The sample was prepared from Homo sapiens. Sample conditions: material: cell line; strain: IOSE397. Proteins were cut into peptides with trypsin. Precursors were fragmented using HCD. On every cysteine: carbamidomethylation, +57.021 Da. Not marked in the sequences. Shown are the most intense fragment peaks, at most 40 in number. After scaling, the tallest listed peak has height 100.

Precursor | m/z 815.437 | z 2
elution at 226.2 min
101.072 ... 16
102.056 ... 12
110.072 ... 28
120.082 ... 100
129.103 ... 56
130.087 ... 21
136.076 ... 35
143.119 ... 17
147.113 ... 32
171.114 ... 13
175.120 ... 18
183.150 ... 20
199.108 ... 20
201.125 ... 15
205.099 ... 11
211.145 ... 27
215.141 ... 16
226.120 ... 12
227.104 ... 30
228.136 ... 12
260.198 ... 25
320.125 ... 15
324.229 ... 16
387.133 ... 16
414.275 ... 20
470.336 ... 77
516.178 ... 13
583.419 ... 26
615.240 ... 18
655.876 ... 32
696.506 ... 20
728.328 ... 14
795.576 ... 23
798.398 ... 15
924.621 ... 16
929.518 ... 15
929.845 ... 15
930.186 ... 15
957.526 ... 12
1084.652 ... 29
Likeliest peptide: FGDPECQ(deam)VILPLLK, probability 99%
Cleavages seen: 10 of 13; Source protein: Trifunctional purine biosynthetic protein adenosine-3 (GART, P22102); Protein positions: 293-306; Precursor neutral mass: 1628.859 Da; Order not fixed by the main ion series: F1-G2, P4-E5, P11-L12
Ions assigned:
147.113 y1
260.198 y2
470.336 y4
583.419 y5
696.506 y6
795.576 y7
924.621 y8
1084.652 y9
655.876 y11^2
205.099 b2
320.125 b3
129.103 y1-18
130.087 y1-17
183.150 int. LP-28
199.108 int. PE-28
211.145 int. LP
227.104 int. PE
324.229 int. ILP
387.133 int. PEC
516.178 int. PECQ(deam)
728.328 int. PECQ(deam)VI
102.056 E immonium
120.082 F immonium